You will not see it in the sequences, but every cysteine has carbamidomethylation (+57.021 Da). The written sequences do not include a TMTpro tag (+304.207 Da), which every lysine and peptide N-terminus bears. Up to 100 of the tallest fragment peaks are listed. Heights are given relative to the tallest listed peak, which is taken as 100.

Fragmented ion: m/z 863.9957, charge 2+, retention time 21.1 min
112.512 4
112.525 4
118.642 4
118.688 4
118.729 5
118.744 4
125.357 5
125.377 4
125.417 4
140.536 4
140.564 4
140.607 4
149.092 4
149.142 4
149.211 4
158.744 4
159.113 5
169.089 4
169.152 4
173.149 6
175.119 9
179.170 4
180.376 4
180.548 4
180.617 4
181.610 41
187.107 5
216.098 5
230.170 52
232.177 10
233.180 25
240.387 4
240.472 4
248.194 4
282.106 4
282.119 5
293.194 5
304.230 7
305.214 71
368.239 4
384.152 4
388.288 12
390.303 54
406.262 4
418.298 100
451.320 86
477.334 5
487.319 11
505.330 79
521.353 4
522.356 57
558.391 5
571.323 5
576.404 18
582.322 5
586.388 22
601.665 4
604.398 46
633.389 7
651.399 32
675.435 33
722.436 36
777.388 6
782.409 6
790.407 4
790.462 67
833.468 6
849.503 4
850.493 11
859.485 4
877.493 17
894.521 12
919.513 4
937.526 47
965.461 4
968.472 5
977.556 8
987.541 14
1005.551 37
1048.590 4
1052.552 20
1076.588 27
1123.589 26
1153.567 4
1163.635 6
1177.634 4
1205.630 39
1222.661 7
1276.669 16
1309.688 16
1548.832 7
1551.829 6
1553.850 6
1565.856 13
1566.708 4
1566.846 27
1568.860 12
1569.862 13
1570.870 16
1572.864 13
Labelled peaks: 159.113 (internal SV-CO); 187.107 (internal SV); 216.098 (internal SQ); 305.214 (whole tag); 390.303 (a1); 418.298 (b1); 451.320 (y1); 477.334 (a2); 487.319 (b2-H2O); 505.330 (b2); 522.356 (y2); 576.404 (a3); 586.388 (b3-H2O); 604.398 (b3); 633.389 (y3-H2O); 651.399 (y3); 675.435 (b4); 722.436 (y4); 790.462 (b5); 833.468 (y5-NH3); 849.503 (a6); 850.493 (y5); 859.485 (b6-H2O); 877.493 (b6); 919.513 (y6-H2O); 937.526 (y6); 977.556 (a7); 987.541 (b7-H2O); 1005.551 (b7); 1048.590 (a8); 1052.552 (y7); 1076.588 (b8); 1123.589 (y8); 1177.634 (a9); 1205.630 (b9); 1222.661 (y9); 1276.669 (b10); 1309.688 (y10)
Candidates, best first:
- LSVADSQAEAK | 99%
Modified residues: only the fixed ones
Molecular formula: C62[13C]14H129N15[15N]4O25
Intensity explained: 69%
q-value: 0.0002
Protein's organism: Homo sapiens
Residues the ladder does not order: none

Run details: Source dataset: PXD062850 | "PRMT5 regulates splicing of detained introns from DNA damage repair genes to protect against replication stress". This sample is of Homo sapiens origin. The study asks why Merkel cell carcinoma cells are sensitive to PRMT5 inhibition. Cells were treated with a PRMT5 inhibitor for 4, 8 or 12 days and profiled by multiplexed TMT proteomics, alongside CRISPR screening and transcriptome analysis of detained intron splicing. Conditions of this sample: material: Merkel cell carcinoma cells. enzyme=trypsin. Setup: Orbitrap Eclipse, HCD.